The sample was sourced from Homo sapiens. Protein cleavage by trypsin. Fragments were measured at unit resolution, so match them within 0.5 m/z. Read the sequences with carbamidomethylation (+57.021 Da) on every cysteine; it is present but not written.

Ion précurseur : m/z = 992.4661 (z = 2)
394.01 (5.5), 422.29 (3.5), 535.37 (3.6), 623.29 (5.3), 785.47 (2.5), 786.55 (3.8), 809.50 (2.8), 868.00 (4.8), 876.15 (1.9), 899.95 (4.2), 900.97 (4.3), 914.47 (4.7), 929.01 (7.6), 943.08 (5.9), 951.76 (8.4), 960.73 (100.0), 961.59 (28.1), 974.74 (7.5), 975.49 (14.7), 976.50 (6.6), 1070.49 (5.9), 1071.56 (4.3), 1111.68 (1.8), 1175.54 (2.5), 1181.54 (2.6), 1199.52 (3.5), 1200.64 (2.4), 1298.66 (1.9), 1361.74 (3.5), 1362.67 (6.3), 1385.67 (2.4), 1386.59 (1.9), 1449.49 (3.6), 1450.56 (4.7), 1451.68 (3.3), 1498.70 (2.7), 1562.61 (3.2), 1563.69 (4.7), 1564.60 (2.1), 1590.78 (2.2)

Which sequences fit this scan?
KGHVLSYEGGM[Oxidation]SVTQCSK
Conf.: secure

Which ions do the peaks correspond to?
623.29 = y5, 809.50 = y7, 1070.49 = y10, 1199.52 = y11, 1362.67 = y12, 1449.49 = y13, 1562.61 = y14, 899.95 = y16^2, 422.29 = b4, 535.37 = b5, 785.47 = b7, 914.47 = b8, 1175.54 = b11, 1361.74 = b13, 1590.78 = b15, 1181.54 = y11-H2O, 1071.56 = y10 iso1, 1200.64 = y11 iso1

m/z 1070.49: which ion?
The peak at m/z 1070.49 is the ion y10, which here means the last 10 residues (GGMSVTQCSK), charge 1+.

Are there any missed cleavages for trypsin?
The sequence shows 1: after K1.

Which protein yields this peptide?
Nuclear receptor corepressor 2 (NCOR2, Q9Y618), residues 1274 to 1291.